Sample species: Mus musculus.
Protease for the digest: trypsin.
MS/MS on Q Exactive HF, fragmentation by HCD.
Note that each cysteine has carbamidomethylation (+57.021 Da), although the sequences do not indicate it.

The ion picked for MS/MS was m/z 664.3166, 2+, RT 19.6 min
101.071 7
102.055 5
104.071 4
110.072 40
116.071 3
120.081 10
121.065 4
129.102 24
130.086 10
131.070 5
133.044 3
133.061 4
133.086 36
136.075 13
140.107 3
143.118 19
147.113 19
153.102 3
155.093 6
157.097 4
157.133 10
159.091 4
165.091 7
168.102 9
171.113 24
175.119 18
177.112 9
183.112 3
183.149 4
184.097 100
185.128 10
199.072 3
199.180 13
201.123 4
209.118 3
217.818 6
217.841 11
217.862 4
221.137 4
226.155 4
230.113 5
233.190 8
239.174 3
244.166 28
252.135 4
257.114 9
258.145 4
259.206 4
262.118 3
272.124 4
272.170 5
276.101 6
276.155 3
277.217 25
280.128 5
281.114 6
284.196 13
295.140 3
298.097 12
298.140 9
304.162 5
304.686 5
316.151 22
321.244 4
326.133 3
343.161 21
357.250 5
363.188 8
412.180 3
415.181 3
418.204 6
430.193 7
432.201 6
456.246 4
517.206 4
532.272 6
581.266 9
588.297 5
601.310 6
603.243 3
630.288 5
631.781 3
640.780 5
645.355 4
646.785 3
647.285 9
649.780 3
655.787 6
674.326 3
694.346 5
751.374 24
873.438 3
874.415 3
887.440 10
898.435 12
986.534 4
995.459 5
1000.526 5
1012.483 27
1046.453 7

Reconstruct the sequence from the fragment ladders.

Neutral mass 1326.619 Da (precursor m/z 664.3166, 2+).

y ions in order from the C-terminus, measured from water plus a proton (19.018):
y1 175.119: +156.101 = R
y2 304.162: +129.043 = E
y3 418.204: +114.042 = N
y4 581.266: +163.062 = Y
y5 694.346: +113.080 = L/I
y6 751.374: +57.028 = G
y7 898.435: +147.061 = F
y8 1012.483: +114.048 = N
From the final y ion to the whole peptide (MH+): 315.14 = an unassigned stretch

In the b series, reading runs from the N-terminus and begins at a proton (1.007):
b(n) 316.151: +315.144 = an unassigned stretch
b(n) 430.193: +114.042 = N

These singly charged ions give only part of the sequence: <315.144>NFGLYNER. Leu and Ile weigh the same, so both are written L.

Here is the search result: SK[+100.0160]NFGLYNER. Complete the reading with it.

315.144 Da is SK[+100.0160], whose residues add up to 315.143.
Calculated mass 1326.620 Da; observed 1326.619 Da.

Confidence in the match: highly likely
Ions assigned:
ion	m/z
y1	175.119
y2	304.162
y3	418.204
y4	581.266
y5	694.346
y6	751.374
y7	898.435
y8	1012.483
b2	316.151
b3	430.193
y8-NH3	995.459
b2-H2O	298.140
b3-H2O	412.180
E immonium	102.055
F immonium	120.081
Y immonium	136.075